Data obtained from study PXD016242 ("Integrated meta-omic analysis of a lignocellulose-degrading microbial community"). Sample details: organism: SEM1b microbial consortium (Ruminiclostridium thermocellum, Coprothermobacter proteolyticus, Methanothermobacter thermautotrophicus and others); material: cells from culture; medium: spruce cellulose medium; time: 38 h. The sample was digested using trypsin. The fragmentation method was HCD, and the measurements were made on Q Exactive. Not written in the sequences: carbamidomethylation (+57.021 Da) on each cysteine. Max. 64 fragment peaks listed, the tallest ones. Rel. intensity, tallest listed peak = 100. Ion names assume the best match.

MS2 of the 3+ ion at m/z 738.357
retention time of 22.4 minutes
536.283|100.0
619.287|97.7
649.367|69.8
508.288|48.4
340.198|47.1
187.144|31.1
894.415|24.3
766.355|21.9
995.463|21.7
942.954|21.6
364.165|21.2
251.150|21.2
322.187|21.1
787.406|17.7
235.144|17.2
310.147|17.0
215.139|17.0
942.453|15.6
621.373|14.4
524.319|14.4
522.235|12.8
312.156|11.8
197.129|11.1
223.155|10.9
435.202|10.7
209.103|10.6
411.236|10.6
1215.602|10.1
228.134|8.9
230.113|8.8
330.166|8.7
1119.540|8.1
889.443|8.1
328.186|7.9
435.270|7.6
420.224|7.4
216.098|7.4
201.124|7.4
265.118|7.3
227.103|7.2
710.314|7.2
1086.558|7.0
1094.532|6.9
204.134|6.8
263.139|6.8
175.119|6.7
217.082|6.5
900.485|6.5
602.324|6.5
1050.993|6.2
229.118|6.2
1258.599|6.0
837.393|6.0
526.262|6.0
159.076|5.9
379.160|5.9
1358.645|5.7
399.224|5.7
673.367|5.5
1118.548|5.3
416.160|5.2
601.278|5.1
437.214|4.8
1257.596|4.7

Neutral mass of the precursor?
2212.049 Da, which is the difference m/z − 1.00728 multiplied by 3.

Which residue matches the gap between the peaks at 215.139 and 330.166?
With a residue mass of 115.027, aspartate (D) matches the gap of 115.027.

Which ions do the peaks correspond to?
187.144: a2
197.129: b2-H2O
204.134: y2
215.139: b2
230.113: internal TGA
310.147: y6^2
312.156: b3-H2O
330.166: b3
364.165: y3
416.160: internal PSAC
435.202: y4
522.235: y5
526.262: internal PEGNK
601.278: y6-H2O
619.287: y6
766.355: y7
837.393: y8
894.415: y9
942.453: y18^2
942.954: y18^2 iso1
995.463: y10
1094.532: y11
1119.540: b10
1257.596: y12
1258.599: y12 iso1
1358.645: y13

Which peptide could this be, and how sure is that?
ITDPEGNKTYVTGAFPSACGK, 0.99